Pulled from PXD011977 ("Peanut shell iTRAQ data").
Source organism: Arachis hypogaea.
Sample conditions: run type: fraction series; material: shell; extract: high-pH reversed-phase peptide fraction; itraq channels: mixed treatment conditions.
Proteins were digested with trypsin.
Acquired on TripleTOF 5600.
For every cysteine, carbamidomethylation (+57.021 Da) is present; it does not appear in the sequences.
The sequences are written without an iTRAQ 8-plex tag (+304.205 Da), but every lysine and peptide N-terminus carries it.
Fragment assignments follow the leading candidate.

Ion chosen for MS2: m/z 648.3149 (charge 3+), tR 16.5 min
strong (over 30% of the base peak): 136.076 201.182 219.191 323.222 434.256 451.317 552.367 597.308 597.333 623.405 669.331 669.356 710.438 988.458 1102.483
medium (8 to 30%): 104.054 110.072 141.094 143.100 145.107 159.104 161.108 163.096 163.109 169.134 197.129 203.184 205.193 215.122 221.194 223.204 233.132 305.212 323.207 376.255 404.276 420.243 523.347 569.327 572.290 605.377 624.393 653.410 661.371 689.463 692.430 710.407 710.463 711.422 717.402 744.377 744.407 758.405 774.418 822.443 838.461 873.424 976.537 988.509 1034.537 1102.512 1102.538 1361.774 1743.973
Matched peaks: y1 +K at 451.317, y2 +T at 552.367, y3 +A at 623.405, y4 +S at 710.438, b1 +E at 434.256, b2 +Y at 597.308, b3 +F at 744.377, b4 +E at 873.424, b5 +D at 988.458, b6 +N at 1102.512, y4-H2O at 692.430, a2 at 569.327, M immonium at 104.054, Y immonium at 136.076, cleaved tag at 305.212
Candidate: EYFEDNMSATK
Chance of being right: 99%
Modified residues: only the fixed ones
Calculated monoisotopic mass: 1941.9604 Da
Precursor mass error: -19.3 ppm
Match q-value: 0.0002
Precursor neutral mass: 1941.923 Da